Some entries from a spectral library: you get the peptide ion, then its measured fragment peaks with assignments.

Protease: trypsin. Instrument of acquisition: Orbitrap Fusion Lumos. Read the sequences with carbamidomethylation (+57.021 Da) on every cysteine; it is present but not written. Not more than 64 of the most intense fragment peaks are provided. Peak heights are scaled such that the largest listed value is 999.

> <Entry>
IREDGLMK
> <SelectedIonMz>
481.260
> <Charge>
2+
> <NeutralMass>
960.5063
# Peak m/z	INTENSITY	Annotation
104.053	189	imm. M
110.071	15
129.092	24
129.102	293	y1-H2O
129.912	19
130.077	28
130.086	257	y1-NH3
136.076	35
144.172	16
147.112	308	y1
178.212	42
191.209	19
253.165	75	b2-NH3
260.142	23	y2-H2O
267.115	42
270.192	28	b2
278.152	187	y2
278.271	20
328.401	23
328.689	45
448.259	65	y4
472.255	30	p-H2O²⁺
514.260	162	b4
571.285	237	b5
656.368	393	a6
667.345	25	b6-NH3
684.365	682	b6
692.330	31	y6
787.412	382	a7
815.405	411	b7
831.396	32	y7-NH3
832.429	27
833.421	50
961.512	999	p
Match confidence: secure

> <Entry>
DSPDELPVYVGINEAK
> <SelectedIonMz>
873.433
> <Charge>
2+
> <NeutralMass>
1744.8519
# Peak m/z	INTENSITY	Annotation
167.081	31	int. SP-H2O
169.133	49	int. PV-CO
175.071	23	a2
178.189	16
185.092	49	int. SP
197.128	63	int. PV
203.066	20	b2
213.087	272	int. PD
218.150	55	y2
230.113	23
235.143	15	int. VY-CO
243.134	28	int. EL
244.092	30	int. NE
245.077	26	int. DE
254.112	17
263.138	17	int. VY
282.107	35	b3-H2O
285.155	17	int. GIN
300.118	26	b3
314.132	76
324.119	21	int. PDE-H2O
329.181	20	y3-H2O
340.144	19
342.129	585	int. PDE
347.192	22	y3
358.160	44	int. DEL
359.156	49
360.191	119	int. PVY
397.133	57	b4-H2O
409.208	27
411.147	39
414.196	22	int. GINE
415.147	21	b4
427.220	50
429.161	20	int. SPDE
431.266	32
444.205	29	y4-NH3
455.213	195	int. PDEL
459.258	49	int. PVYV
461.235	168	y4
488.287	20
498.180	16
516.194	19	a5
516.282	86	int. PVYVG
524.235	20
526.177	77	b5-H2O
542.246	16
544.187	117	b5
570.239	19
574.316	47	y5
601.367	17
612.257	19
614.318	17	y6-NH3
629.369	48
631.339	277	y6
639.262	61	b6-H2O
657.268	49	b6
730.408	150	y7
893.470	218	y8
992.538	48	y9
1072.566	76	y10-NH3
1089.591	999	y10
1202.677	86	y11
1331.729	20	y12
Match confidence: secure